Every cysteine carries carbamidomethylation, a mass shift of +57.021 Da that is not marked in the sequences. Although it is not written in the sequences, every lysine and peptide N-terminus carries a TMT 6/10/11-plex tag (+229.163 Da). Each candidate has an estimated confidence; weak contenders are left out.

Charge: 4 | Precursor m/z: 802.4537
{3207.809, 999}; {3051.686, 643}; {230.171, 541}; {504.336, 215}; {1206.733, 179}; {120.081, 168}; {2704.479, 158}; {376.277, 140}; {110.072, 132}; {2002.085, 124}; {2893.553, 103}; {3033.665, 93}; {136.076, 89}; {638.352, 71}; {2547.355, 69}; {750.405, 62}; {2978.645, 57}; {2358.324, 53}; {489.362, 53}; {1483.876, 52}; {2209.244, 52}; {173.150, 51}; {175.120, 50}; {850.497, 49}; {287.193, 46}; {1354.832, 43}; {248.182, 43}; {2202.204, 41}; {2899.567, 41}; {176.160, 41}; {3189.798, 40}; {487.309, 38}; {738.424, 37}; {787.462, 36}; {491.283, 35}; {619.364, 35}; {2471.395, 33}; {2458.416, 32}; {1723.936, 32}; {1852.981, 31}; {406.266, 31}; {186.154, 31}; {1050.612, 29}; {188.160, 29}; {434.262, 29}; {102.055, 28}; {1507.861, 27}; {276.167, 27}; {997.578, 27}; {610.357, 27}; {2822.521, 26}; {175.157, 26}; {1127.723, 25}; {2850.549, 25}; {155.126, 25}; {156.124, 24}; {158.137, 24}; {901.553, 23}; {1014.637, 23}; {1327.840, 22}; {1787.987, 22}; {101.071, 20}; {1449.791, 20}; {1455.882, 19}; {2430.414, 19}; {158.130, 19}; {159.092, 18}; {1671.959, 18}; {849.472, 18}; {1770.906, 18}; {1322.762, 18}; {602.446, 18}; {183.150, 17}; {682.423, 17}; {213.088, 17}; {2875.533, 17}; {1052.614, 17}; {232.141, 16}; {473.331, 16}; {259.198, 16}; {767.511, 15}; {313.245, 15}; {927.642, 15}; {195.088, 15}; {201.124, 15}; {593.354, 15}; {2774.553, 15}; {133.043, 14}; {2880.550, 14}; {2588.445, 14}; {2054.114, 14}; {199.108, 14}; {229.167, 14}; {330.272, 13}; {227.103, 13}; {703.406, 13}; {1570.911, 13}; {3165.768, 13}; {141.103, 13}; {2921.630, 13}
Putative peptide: GFGFVLFKESESVDKVMDQK (0.99)
Mods: only the fixed ones
Theoretical neutral mass: 3205.7868 Da
Intensity explained: 35%
Bonds covered: 16 of 19
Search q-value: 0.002
Protein match: Heterogeneous nuclear ribonucleoprotein D0 (HNRNPD, Q14103)
Protein positions: 139-158
Species: Homo sapiens
Observed mass: 3205.786 Da
Order not fixed by the main ion series: V5-L6, S12-D14
Fragment matches:
376.277 → y(1)
504.336 → y(2)
619.364 → y(3)
750.405 → y(4)
849.472 → y(5)
1206.733 → y(6)
1507.861 → y(9)
1723.936 → y(11)
1852.981 → y(12)
287.193 → b(1)
434.262 → b(2)
491.283 → b(3)
638.352 → b(4)
850.497 → b(6)
997.578 → b(7)
1354.832 → b(8)
1483.876 → b(9)
1570.911 → b(10)
2358.324 → b(15)
2588.445 → b(17)
487.309 → y(2)-NH3
259.198 → a(1)
406.266 → a(2)
610.357 → a(4)
1455.882 → a(9)
703.406 → int. DKVM
101.071 → imm. Q
102.055 → imm. E
120.081 → imm. F
230.171 → cleaved tag

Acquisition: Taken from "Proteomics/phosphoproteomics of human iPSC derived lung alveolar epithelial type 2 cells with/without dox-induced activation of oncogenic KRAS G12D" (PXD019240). This one is from Homo sapiens. Sample details: strain: iPSC line with NKX2-1 GFP and SFTPC tdTomato reporters; material: iPSC-derived alveolar epithelial type 2 cells; genotype: doxycycline-inducible KRAS G12D in AAVS1; extract: whole proteome; tmt mix: doxycycline vs vehicle. The digesting enzyme was trypsin. The data come from Q Exactive HF-X. The software merged each recognised isotope cluster into one peak at charge 1.